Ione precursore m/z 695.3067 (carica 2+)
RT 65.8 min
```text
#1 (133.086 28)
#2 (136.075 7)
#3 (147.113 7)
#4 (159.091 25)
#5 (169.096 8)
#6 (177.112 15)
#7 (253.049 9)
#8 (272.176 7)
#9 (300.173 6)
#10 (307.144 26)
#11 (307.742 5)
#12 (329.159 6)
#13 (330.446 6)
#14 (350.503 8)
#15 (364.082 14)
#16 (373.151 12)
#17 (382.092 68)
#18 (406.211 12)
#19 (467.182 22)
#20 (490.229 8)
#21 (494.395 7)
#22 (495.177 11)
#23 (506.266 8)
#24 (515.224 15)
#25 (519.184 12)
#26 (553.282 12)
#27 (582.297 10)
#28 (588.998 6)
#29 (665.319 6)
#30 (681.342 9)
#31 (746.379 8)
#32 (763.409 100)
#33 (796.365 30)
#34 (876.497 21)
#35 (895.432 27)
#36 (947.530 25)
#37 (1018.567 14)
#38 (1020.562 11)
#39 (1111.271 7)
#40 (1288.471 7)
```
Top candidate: C(triox)TEIVDQFVC(cam)K
Estimated confidence: highly likely, 85%
Mods: trioxidation on C1 and carbamidomethylation on C10; Elemental formula: C57H92N14O22S2; Monoisotopic mass: 1388.5952 Da; Precursor error: +2.6 ppm; Matched intensity: 39%; Bond coverage: 9 of 10; Observed mass: 1388.599 Da; Order taken from the database: C1-T2
Peak annotations:
```text
#1 (133.086 28) = ?
#2 (136.075 7) = ?
#3 (147.113 7) = y(1)
#4 (159.091 25) = ?
#5 (169.096 8) = ?
#6 (177.112 15) = ?
#7 (253.049 9) = b(2)
#8 (272.176 7) = ?
#9 (300.173 6) = ?
#10 (307.144 26) = y(2)
#11 (307.742 5) = ?
#12 (329.159 6) = ?
#13 (330.446 6) = ?
#14 (350.503 8) = ?
#15 (364.082 14) = b(3)-18
#16 (373.151 12) = ?
#17 (382.092 68) = b(3)
#18 (406.211 12) = y(3)
#19 (467.182 22) = a(4)
#20 (490.229 8) = VDQF internal
#21 (494.395 7) = ?
#22 (495.177 11) = b(4)
#23 (506.266 8) = ?
#24 (515.224 15) = ?
#25 (519.184 12) = ?
#26 (553.282 12) = y(4)
#27 (582.297 10) = ?
#28 (588.998 6) = ?
#29 (665.319 6) = ?
#30 (681.342 9) = y(5)
#31 (746.379 8) = ?
#32 (763.409 100) = ?
#33 (796.365 30) = y(6)
#34 (876.497 21) = ?
#35 (895.432 27) = y(7)
#36 (947.530 25) = ?
#37 (1018.567 14) = ?
#38 (1020.562 11) = ?
#39 (1111.271 7) = ?
#40 (1288.471 7) = ?
```

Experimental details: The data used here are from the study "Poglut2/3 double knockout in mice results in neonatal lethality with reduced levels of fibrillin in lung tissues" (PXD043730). Species of origin: Mus musculus. The protease here was trypsin. Instrument = Q Exactive; fragmentation = HCD.